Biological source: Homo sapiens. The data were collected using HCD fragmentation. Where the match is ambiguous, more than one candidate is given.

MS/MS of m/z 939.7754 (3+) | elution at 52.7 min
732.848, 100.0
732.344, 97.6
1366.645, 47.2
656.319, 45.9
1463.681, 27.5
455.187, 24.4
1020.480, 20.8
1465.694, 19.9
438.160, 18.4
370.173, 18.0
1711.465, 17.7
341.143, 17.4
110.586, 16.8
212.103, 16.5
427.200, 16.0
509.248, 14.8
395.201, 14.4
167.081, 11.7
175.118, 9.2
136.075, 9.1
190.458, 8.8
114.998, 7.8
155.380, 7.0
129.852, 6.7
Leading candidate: ESPGTNSLLPNENPPSYYSIFNYGR at M+1 - 0.90
Calculated mass: 2815.3089 Da
Explained intensity: 74%
Bonds covered: 6 of 24
Protein: Transmembrane protein 171 (TMEM171, Q8WVE6)
Protein positions: 238-262
Measured neutral mass: 2816.304 Da (M+1 peak)
Interpreted peaks: 175.118 -> y1, 395.201 -> y3, 509.248 -> y4, 656.319 -> y5, 1366.645 -> y11, 1463.681 -> y12, 732.344 -> y12++, 212.103 -> internal PN, 341.143 -> internal PNE, 370.173 -> internal PGTN, 455.187 -> internal PNEN, 136.075 -> imm(Y), 732.848 -> y12++ isotope